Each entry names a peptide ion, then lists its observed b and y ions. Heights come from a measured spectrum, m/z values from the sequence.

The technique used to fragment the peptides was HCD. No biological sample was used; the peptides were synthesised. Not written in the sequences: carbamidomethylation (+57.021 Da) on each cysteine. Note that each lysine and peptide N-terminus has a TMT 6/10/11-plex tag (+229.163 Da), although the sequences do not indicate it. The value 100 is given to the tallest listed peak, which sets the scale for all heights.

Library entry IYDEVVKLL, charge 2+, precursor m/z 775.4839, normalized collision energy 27
mass=343.254, height=57 b1
mass=506.318, height=14 b2
mass=602.444, height=18 y3
mass=621.345, height=67 b3
mass=653.395, height=68 b7++
mass=701.512, height=16 y4
mass=709.937, height=100 b8++
mass=750.387, height=17 b4
mass=800.581, height=12 y5
mass=849.456, height=12 b5
mass=929.623, height=41 y6
mass=948.524, height=10 b6
mass=1044.650, height=10 y7
mass=1207.714, height=23 y8

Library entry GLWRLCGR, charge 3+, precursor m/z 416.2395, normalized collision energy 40
mass=175.119, height=100 y1
mass=232.140, height=24 y2
mass=287.192, height=70 b1
mass=371.732, height=23 b4++
mass=392.171, height=61 y3
mass=400.276, height=91 b2
mass=424.221, height=10 y6++
mass=428.274, height=7 b5++
mass=480.763, height=5 y7++
mass=505.255, height=65 y4
mass=586.355, height=17 b3

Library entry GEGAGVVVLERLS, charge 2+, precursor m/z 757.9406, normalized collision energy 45
mass=219.134, height=6 y2
mass=287.192, height=25 b1
mass=375.235, height=34 y3
mass=416.234, height=27 b2
mass=473.256, height=20 b3
mass=504.278, height=5 y4
mass=544.293, height=19 b4
mass=601.314, height=90 b5
mass=617.362, height=7 y5
mass=648.877, height=4 b11++
mass=700.383, height=100 b6
mass=716.430, height=4 y6
mass=799.451, height=60 b7
mass=815.499, height=4 y7
mass=898.520, height=18 b8
mass=971.588, height=2 y9
mass=1011.604, height=3 b9
mass=1042.625, height=1 y10
mass=1099.647, height=7 y11
mass=1140.646, height=4 b10
mass=1228.690, height=1 y12

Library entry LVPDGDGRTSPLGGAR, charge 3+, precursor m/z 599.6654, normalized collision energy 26
mass=175.119, height=3 y1
mass=343.254, height=3 b1
mass=442.323, height=9 b2
mass=486.273, height=100 y10++
mass=520.290, height=3 b8++
mass=570.336, height=3 y6
mass=572.297, height=56 y12++
mass=614.330, height=1 b10++
mass=654.402, height=25 b4
mass=678.337, height=6 y14++
mass=719.399, height=2 b12++
mass=727.871, height=3 y15++
mass=747.909, height=1 b13++
mass=758.416, height=3 y8
mass=776.420, height=3 b14++
mass=811.939, height=6 b15++
mass=826.451, height=36 b6

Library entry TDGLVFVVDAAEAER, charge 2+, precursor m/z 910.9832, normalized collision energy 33
mass=175.119, height=56 y1
mass=304.162, height=3 y2
mass=331.218, height=20 b1
mass=375.199, height=29 y3
mass=446.245, height=83 b2
mass=503.266, height=18 b3
mass=575.278, height=5 y5
mass=616.350, height=46 b4
mass=646.315, height=100 y6
mass=715.419, height=47 b5
mass=761.342, height=10 y7
mass=860.411, height=10 y8
mass=862.487, height=31 b6
mass=959.479, height=10 y9
mass=961.556, height=19 b7
mass=1060.624, height=8 b8
mass=1106.548, height=20 y10
mass=1175.651, height=22 b9
mass=1205.616, height=13 y11
mass=1246.688, height=3 b10
mass=1317.725, height=3 b11
mass=1318.700, height=5 y12
mass=1375.722, height=17 y13
mass=1446.768, height=6 b12
mass=1490.749, height=4 y14
mass=1646.848, height=3 b14

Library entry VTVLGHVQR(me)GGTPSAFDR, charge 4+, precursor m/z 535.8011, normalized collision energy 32
mass=175.119, height=28 y1
mass=329.239, height=4 b1
mass=346.672, height=36 y6++
mass=411.926, height=6 b9+++
mass=418.763, height=36 b6++
mass=430.286, height=25 b2
mass=437.214, height=9 y3
mass=468.297, height=6 b7++
mass=481.248, height=48 y13+++
mass=483.623, height=23 b12+++
mass=500.255, height=21 y14+++
mass=508.251, height=10 y4
mass=529.355, height=67 b3
mass=537.950, height=9 y15+++
mass=544.984, height=12 b14+++
mass=568.663, height=8 b15+++
mass=595.283, height=22 y5
mass=603.305, height=48 y11++
mass=604.655, height=7 y17+++
mass=642.439, height=15 b4
mass=652.839, height=100 y12++
mass=656.028, height=12 b17+++
mass=674.407, height=7 b11++
mass=692.336, height=23 y6
mass=699.460, height=63 b5
mass=721.368, height=20 y13++
mass=724.930, height=33 b12++
mass=749.879, height=53 y14++
mass=793.384, height=5 y7
mass=806.421, height=10 y15++
mass=852.491, height=6 b15++